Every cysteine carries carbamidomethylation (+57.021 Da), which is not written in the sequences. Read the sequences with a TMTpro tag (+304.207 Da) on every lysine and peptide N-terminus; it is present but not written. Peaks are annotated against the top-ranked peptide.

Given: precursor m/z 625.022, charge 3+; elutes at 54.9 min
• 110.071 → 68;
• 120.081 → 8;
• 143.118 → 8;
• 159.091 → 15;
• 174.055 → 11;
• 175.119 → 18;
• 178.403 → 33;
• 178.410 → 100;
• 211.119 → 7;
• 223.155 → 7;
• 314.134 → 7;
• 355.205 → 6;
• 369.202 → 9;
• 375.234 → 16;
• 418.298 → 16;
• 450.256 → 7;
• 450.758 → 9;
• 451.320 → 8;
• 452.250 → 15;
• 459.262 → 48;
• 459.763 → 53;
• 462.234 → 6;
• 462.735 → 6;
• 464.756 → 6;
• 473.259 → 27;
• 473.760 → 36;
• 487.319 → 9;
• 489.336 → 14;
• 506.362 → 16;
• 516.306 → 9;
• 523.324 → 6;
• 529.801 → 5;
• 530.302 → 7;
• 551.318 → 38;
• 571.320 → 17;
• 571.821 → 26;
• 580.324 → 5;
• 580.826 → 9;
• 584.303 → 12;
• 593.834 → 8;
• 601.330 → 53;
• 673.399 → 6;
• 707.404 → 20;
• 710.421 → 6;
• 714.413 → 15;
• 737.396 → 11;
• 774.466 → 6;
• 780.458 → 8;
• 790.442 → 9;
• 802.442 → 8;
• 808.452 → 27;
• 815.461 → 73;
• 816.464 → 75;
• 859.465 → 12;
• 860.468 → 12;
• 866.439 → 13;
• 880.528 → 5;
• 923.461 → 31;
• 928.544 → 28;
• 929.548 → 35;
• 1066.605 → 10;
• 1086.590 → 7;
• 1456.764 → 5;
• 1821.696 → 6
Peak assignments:
* 110.071 = H immonium
* 159.091 = W immonium
* 175.119 = y1
* 314.134 = internal-PES
* 375.234 = y3
* 418.298 = b1
* 473.259 = b5^2
* 489.336 = b2
* 529.801 = b6^2
* 571.320 = b7-H2O^2
* 580.324 = b7^2
* 584.303 = y5-NH3
* 601.330 = y5
* 707.404 = b3
* 714.413 = y6
* 780.458 = a4
* 790.442 = b4-H2O
* 808.452 = b4
* 815.461 = y7
* 816.464 = y7 13C
* 928.544 = y8
Peptide matches:
1. IAW[Dioxidation]THITIPESLR | 90%
Elemental formula: C79[13C]7H138N20[15N]2O24; Monoisotopic mass: 1872.0430 Da; Neutral mass: 1872.044 Da; Stretches of unproven order: P9-E10, S11-L12

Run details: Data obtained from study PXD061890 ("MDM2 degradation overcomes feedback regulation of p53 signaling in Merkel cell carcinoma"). organism=Homo sapiens. Digestion enzyme: trypsin. The instrument was Orbitrap Fusion Lumos, and the fragmentation method was HCD.